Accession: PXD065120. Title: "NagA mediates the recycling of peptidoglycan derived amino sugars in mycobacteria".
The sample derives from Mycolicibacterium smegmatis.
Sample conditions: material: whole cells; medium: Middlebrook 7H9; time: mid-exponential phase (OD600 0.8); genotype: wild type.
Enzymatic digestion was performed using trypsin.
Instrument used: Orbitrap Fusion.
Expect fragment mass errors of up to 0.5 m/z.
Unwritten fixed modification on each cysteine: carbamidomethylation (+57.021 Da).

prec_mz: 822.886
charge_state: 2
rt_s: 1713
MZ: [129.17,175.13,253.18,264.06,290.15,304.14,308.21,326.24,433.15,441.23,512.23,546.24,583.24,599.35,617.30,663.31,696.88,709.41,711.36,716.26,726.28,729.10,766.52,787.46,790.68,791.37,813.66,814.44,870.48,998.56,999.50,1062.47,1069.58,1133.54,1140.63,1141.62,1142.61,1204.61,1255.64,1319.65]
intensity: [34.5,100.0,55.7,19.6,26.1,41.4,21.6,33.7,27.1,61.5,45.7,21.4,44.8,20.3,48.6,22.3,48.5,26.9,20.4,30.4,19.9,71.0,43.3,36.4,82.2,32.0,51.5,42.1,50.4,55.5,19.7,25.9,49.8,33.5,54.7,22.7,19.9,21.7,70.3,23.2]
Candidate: STHDAAQM(ox)AVAIEER
Confidence: 99%
Mods: oxidation on M8
Formula: C66H109N21O26S
Theoretical neutral mass: 1643.7573 Da
Explained intensity: 49%
Bond coverage: 13 of 14
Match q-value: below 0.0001
Protein match: Thiamine-phosphate synthase (thiE, A0QQK7)
Organism: Mycolicibacterium smegmatis
Matched peaks: {"175.13": "y1", "304.14": "y2", "308.21": "b3-H2O", "326.24": "b3", "433.15": "y3", "441.23": "b4", "512.23": "b5", "546.24": "y4", "583.24": "b6", "599.35": "y5-H2O", "617.30": "y5", "711.36": "b7", "716.26": "y6", "729.10": "y13 2+", "787.46": "y7", "813.66": "prec-H2O 2+", "1062.47": "y9", "1133.54": "y10", "1204.61": "y11", "1319.65": "y12"}